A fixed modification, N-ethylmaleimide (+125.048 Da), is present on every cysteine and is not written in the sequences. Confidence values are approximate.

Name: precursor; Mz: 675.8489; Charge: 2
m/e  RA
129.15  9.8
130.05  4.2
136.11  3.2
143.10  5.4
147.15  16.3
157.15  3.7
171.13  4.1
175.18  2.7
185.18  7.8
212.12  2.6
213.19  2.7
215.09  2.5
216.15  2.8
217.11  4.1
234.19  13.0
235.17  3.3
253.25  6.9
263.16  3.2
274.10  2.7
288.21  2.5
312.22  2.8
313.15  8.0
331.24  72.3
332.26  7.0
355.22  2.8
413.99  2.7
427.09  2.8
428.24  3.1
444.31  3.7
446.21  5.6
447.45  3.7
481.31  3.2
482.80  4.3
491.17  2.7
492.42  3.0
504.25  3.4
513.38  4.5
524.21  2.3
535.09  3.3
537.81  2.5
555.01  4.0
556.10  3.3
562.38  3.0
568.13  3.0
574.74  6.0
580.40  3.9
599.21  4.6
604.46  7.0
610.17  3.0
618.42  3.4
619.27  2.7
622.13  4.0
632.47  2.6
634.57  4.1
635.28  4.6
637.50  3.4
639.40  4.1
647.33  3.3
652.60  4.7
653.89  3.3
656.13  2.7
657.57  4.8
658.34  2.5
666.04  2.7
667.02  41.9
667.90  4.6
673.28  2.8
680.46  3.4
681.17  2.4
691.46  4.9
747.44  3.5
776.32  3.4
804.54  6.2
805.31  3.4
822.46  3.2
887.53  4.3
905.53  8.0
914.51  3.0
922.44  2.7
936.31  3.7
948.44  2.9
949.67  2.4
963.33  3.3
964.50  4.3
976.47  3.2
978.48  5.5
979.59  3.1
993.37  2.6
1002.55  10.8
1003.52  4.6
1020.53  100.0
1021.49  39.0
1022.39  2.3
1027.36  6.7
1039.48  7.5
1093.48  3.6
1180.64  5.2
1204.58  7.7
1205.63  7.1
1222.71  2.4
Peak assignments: 147.15 y1; 234.19 y2; 331.24 y3; 446.21 y4; 747.44 y7; 1039.48 y9; 312.22 b2; 604.46 b4; 691.46 b5; 804.54 b6; 905.53 b7; 1020.53 b8; 1204.58 b10; 129.15 y1-H2O; 216.15 y2-H2O; 217.11 y2-NH3; 313.15 y3-H2O; 428.24 y4-H2O; 673.28 b5-H2O; 887.53 b7-H2O; 1002.55 b8-H2O; 667.02 parent-H2O++; 136.11 imm Y; 1021.49 b8 iso1; 1205.63 b10 iso1
Hits:
1. (+42.01)-IRYESLTDPSK, 0.25
2. anything else, 0.75
Neutral mass: 1349.683 Da

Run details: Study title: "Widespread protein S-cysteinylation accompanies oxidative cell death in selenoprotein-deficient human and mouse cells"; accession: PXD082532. Organisms in this study: Homo sapiens and Mus musculus. Recorded for this sample: extract: in-gel tryptic digest. The digesting enzyme was trypsin. MS2 spectra: HCD, acquired on Orbitrap Fusion Lumos. The fragment scans are low resolution (about ±0.5 m/z).